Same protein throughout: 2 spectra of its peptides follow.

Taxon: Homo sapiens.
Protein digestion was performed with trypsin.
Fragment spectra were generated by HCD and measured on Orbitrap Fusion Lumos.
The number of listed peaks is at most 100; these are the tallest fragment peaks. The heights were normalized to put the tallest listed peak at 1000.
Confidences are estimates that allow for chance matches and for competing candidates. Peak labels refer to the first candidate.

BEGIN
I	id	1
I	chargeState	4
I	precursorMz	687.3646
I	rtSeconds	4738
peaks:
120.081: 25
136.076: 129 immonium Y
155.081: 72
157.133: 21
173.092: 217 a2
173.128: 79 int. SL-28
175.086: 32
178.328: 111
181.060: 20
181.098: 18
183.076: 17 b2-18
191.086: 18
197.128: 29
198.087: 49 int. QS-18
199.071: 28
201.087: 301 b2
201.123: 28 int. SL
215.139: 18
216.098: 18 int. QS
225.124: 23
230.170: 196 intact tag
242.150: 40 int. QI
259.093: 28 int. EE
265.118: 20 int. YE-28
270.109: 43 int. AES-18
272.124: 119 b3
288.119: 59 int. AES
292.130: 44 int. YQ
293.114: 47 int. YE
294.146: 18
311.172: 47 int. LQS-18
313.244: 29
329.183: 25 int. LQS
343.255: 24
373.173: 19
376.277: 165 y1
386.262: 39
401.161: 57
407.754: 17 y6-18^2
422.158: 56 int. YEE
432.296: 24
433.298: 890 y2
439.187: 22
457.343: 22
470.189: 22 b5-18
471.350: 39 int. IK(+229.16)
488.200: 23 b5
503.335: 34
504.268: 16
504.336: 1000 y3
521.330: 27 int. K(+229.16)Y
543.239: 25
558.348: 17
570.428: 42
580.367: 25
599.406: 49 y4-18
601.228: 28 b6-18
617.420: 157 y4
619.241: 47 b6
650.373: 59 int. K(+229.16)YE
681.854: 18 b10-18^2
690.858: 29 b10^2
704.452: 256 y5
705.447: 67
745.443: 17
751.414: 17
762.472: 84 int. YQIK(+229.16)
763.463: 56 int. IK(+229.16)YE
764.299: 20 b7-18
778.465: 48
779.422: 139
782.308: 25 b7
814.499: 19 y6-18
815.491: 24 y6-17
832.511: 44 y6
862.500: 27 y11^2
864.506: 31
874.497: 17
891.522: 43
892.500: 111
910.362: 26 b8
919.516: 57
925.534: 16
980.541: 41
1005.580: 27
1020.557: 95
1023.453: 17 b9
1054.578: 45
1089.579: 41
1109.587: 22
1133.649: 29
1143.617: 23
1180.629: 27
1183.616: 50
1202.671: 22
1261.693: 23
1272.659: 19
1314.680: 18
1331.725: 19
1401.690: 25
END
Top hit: AEAESMYQIK(+229.16)YEELQSLAGK(+229.16) [0.99]

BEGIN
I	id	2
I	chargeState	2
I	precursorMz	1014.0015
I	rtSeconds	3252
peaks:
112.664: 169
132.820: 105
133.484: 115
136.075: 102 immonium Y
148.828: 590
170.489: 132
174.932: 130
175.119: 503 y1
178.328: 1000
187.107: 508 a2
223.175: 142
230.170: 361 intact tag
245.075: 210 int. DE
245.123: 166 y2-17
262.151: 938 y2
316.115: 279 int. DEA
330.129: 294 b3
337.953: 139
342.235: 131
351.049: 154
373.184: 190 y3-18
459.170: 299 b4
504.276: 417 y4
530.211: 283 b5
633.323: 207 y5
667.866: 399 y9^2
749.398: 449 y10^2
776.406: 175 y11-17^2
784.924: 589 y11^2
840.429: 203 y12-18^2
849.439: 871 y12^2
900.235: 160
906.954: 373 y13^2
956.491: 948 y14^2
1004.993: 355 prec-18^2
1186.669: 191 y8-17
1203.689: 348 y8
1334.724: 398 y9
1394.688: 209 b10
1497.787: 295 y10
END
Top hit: DVDEAYMNK(+229.16)VELESR [0.99]

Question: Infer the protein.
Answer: Keratin, type II cytoskeletal 8 (KRT8, P05787).

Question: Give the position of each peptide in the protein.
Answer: DVDEAYMNKVELESR (199-213), AEAESMYQIKYEELQSLAGK (276-295).

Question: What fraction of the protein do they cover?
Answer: Of 483 residues, they cover 35 (7%).